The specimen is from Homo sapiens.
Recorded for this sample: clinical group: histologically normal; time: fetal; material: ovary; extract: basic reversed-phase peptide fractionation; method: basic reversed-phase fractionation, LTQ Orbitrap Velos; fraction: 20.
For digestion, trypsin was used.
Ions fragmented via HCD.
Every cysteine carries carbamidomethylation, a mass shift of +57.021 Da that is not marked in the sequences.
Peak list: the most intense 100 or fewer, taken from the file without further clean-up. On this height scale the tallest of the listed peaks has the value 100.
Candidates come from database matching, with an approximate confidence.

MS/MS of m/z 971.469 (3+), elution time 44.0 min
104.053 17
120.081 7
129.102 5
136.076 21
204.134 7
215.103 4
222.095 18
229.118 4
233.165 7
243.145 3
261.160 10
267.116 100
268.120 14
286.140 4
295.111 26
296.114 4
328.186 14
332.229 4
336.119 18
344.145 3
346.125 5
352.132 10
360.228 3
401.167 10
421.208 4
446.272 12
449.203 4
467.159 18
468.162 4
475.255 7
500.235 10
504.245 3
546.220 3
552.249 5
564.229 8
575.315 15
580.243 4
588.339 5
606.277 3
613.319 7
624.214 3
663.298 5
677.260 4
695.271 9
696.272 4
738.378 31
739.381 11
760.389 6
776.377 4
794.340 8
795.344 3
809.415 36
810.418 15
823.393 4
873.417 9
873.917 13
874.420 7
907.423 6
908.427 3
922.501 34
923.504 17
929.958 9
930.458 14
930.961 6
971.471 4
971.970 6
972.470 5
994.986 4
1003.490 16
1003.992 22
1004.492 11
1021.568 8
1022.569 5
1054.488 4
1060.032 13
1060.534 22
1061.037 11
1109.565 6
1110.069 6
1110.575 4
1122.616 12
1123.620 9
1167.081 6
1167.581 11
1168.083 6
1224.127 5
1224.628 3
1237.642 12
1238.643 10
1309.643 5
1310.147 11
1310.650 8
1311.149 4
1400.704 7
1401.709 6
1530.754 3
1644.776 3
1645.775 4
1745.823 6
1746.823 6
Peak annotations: 204.13: y2 +GK; 332.23: y3 +K; 446.27: y4 +N; 575.32: y5 +E; 738.38: y6 +Y; 809.42: y7 +A; 922.50: y8 +L; 1021.57: y9 +V; 1122.62: y10 +T; 1237.64: y11 +D; 1400.70: y12 +Y; 1644.78: y14 +DE; 1745.82: y15 +T; 873.42: y15²⁺; 929.96: y16²⁺ +L; 1003.49: y17²⁺ +F; 1060.03: y18²⁺ +L; 1109.57: y19²⁺ +V; 1167.08: y20²⁺ +D; 1309.64: y23²⁺ +GDL; 295.11: b2 +MY; 352.13: b3 +G; 467.16: b4 +D; 580.24: b5 +L; 695.27: b6 +D; 794.34: b7 +V; 907.42: b8 +L; 1054.49: b9 +F; 1167.58: b10 +L; 129.10: y1-H2O; 994.99: y17-NH3²⁺; 677.26: b6-H2O; 267.12: a2; 552.25: a5; 971.47: precursor³⁺; 215.10: internal-DV; 229.12: internal-DL; 233.17: internal-LF-CO; 243.15: internal-NK; 261.16: internal-LF; 286.14: internal-GDL; 328.19: internal-LDV; 336.12: internal-YGD; 344.15: internal-DLD; 346.13: internal-TDE; 360.23: internal-VLF; 401.17: internal-GDLD; 449.20: internal-YGDL; 475.26: internal-DVLF; 104.05: imm(M); 120.08: imm(F); 136.08: imm(Y); 268.12: a2 iso1; 296.11: b2 iso1; 468.16: b4 iso1; 696.27: b6 iso1; 739.38: y6 iso1; 795.34: b7 iso1; 810.42: y7 iso1; 873.92: y15²⁺ iso1; 874.42: y15²⁺ iso2; 908.43: b8 iso1; 923.50: y8 iso1; 930.46: y16²⁺ iso1; 930.96: y16²⁺ iso2; 1003.99: y17²⁺ iso1; 1004.49: y17²⁺ iso2; 1022.57: y9 iso1; 1060.53: y18²⁺ iso1; 1061.04: y18²⁺ iso2; 1110.07: y19²⁺ iso1; 1110.58: y19²⁺ iso2; 1123.62: y10 iso1; 1238.64: y11 iso1; 1310.15: y23²⁺ iso1; 1310.65: y23²⁺ iso2; 1311.15: y23²⁺ iso3; 1401.71: y12 iso1; 1645.78: y14 iso1; 1746.82: y15 iso1
Match: MYGDLDVLFLTDEYDTVLAYENKGK [secure]
Molecular formula: C132H198N28O44S
Calculated monoisotopic mass: 2911.3837 Da
Bond coverage: 21 of 24
From protein: Putative E3 ubiquitin-protein ligase UBR7 (UBR7, Q8N806)
Location: 322-346
Organism: Homo sapiens
Neutral mass: 2911.385 Da
Order taken from the database: M1-Y2, D12-E13, G24-K25